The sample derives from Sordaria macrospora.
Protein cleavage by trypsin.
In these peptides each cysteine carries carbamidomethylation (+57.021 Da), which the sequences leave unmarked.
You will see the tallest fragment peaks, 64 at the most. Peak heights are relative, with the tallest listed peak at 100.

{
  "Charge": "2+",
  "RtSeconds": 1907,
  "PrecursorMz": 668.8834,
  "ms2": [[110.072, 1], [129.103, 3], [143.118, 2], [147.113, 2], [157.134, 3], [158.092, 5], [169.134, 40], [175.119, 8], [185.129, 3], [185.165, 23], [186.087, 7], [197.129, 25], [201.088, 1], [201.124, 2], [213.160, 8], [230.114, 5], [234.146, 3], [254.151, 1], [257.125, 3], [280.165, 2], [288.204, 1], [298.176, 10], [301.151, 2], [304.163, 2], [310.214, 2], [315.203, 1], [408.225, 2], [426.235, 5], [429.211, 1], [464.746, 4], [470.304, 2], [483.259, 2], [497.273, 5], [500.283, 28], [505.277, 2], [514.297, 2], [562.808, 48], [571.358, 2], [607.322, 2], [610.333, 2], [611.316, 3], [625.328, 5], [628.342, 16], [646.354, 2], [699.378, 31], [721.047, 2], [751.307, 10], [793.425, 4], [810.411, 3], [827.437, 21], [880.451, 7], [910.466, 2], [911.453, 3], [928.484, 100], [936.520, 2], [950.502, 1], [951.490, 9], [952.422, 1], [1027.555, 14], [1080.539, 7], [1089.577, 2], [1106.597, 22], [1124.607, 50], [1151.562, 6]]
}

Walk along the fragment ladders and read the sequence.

The precursor, m/z 668.8834 with charge state 2+, has neutral mass 1335.752 Da.

y ions read from the C-terminal end; the starting point is water plus a proton (19.018):
y1 175.119: +156.101 = R
y2 304.163: +129.044 = E
y4 500.283: +196.120 = perhaps P + V (order unknown)
y5 628.342: +128.059 = Q
y6 699.378: +71.036 = A
y7 827.437: +128.059 = Q
y8 928.484: +101.047 = T
y9 1027.555: +99.071 = V
y10 1124.607: +97.052 = P
End of the y ladder to MH+: 212.15 = perhaps L/I + V (order unknown)

b series read N-terminus first; origin at a proton (1.007):
b2 213.160: +212.153 = perhaps L/I + V (order unknown)
b3 310.214: +97.054 = P

Sequence with mass gaps: [212.153 Da]PVTQAQ[196.120 Da]ER.

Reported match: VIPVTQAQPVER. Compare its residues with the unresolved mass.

212.153: VI, 212.152 by calculation
196.120: PV, 196.121 by calculation
The peptide's calculated mass is 1335.751 Da.

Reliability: very strong, 99%
Fragment ions: 158.092 y1-NH3 | 169.134 int. PV-CO | 175.119 y1 | 185.165 a2 | 197.129 int. PV | 201.124 int. VT | 213.160 b2 | 230.114 int. TQ | 280.165 int. PVT-H2O | 298.176 int. PVT | 301.151 int. TQA | 304.163 y2 | 310.214 b3 | 426.235 int. PVTQ | 429.211 int. TQAQ | 464.746 y8^2 | 483.259 y4-NH3 | 497.273 int. PVTQA | 500.283 y4 | 505.277 y9-H2O^2 | 562.808 y10^2 | 610.333 y5-H2O | 611.316 y5-NH3 | 625.328 int. PVTQAQ | 628.342 y5 | 699.378 y6 | 810.411 y7-NH3 | 827.437 y7 | 911.453 y8-NH3 | 928.484 y8 | 1027.555 y9 | 1106.597 y10-H2O | 1124.607 y10